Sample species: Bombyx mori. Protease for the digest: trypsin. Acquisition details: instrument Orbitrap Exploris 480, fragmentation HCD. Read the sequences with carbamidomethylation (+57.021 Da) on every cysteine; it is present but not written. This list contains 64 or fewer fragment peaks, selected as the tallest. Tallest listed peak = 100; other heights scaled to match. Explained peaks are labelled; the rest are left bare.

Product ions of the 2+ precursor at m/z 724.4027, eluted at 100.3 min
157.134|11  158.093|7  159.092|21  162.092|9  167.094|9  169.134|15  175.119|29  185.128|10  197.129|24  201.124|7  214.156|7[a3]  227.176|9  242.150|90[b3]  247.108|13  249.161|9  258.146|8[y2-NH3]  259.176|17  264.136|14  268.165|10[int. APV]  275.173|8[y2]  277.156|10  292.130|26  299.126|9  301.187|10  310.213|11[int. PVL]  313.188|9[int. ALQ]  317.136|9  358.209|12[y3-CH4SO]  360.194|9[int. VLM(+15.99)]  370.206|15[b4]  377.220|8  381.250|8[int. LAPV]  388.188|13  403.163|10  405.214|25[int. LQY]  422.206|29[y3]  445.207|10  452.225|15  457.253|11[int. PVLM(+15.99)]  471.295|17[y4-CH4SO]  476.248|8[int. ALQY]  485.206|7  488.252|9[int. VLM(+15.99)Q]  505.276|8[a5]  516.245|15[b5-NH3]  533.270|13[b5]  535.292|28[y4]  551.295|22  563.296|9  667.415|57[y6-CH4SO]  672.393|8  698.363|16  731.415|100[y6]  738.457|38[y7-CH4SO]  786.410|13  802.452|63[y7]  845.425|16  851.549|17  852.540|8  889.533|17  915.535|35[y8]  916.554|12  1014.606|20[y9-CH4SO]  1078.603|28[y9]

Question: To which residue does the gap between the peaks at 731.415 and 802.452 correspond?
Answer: The separation is 71.037, consistent with alanine (A) at residue mass 71.037.

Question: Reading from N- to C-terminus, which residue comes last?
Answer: Lysine, i.e. K.

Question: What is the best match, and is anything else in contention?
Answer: GALQYLAPVLM(+15.99)QK (very strong, 99%)

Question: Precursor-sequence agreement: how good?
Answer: Theoretical m/z = 724.4025, thus error = +0.3 ppm.

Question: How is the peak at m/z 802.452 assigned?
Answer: The ion y7 accounts for m/z 802.452: the last 7 residues (APVLMQK), charge 1+.